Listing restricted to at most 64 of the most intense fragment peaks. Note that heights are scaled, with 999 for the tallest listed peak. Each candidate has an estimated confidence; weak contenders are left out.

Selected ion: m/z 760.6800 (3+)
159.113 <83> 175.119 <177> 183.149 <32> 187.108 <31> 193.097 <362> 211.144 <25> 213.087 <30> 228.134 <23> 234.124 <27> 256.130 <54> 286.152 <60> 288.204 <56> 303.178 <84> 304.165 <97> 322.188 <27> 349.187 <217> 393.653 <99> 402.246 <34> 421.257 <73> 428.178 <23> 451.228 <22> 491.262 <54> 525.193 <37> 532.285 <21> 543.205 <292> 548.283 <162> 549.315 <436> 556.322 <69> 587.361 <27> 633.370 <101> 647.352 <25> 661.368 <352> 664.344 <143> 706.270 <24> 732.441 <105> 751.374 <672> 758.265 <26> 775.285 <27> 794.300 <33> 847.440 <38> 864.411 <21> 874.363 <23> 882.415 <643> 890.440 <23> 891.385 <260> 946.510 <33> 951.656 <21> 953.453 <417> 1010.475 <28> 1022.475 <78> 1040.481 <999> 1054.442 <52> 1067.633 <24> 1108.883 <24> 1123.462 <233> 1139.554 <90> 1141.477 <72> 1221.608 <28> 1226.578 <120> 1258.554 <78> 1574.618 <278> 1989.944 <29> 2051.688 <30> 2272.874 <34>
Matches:
#1 [+57.0215]-YKPDTNDYSVSAMSDFVQR (confidence 65%)
#2 YK[+57.0215]PDTNDYSVSAMSDFVQR (confidence 5%)
Fragment assignments (first sequence):
m/z 175.119: y1
m/z 303.178: y2
m/z 402.246: y3
m/z 549.315: y4
m/z 664.344: y5
m/z 751.374: y6
m/z 882.415: y7
m/z 953.453: y8
m/z 1040.481: y9
m/z 1139.554: y10
m/z 1226.578: y11
m/z 349.187: b2
m/z 891.385: b7
m/z 1054.442: b8
m/z 1141.477: b9
m/z 286.152: y2-NH3
m/z 532.285: y4-NH3
m/z 864.411: y7-H2O
m/z 1022.475: y9-H2O
m/z 874.363: b7-NH3
m/z 1123.462: b9-H2O
m/z 193.097: a1
m/z 159.113: int(SV-CO)
m/z 187.108: int(SV)
m/z 213.087: int(PD)
m/z 228.134: int(VQ)
m/z 428.178: int(PDTN)
m/z 543.205: int(PDTND)
m/z 706.270: int(PDTNDY)

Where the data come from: Origin (species): Schistosoma mansoni. The digesting enzyme was trypsin.